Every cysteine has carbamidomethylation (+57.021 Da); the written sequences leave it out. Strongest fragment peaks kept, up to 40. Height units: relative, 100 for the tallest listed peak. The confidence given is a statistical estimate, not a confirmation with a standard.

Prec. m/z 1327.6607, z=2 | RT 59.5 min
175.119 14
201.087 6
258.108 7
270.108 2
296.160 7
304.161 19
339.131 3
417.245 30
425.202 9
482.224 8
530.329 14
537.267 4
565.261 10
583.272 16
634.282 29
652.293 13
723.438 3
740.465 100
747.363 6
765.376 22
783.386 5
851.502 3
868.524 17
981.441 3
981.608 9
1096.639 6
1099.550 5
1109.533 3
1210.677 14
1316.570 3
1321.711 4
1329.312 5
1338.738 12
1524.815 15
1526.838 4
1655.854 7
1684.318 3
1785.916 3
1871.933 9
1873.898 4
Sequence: [-17.0265]-QIAEGTSISEMWQNDLQPLLIER - firm
Modifications: cyclisation to pyroglutamate on the N-terminus; Formula: C116H184N30O39S; Matched intensity: 84%; Bonds covered: 17 of 22
What each peak is: y(1) +R 175.119; y(2) +E 304.161; y(3) +I 417.245; y(4) +L 530.329; y(6) +PL 740.465; y(7) +Q 868.524; y(8) +L 981.608; y(9) +D 1096.639; y(10) +N 1210.677; y(11) +Q 1338.738; y(12) +W 1524.815; y(13) +M 1655.854; y(15) +SE 1871.933; b(3) +[-17.0265]-QIA 296.160; b(4) +E 425.202; b(5) +G 482.224; b(6) +T 583.272; b(8) +SI 783.386; b(12) 1316.570; y(6)-NH3 723.438; y(7)-NH3 851.502; y(11)-NH3 1321.711; b(6)-H2O 565.261; b(7)-H2O 652.293; b(8)-H2O 765.376; internal-AE 201.087; internal-AEG 258.108

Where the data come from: The analysed material came from Homo sapiens. The proteins had been digested by trypsin. Fragmentation was carried out by HCD.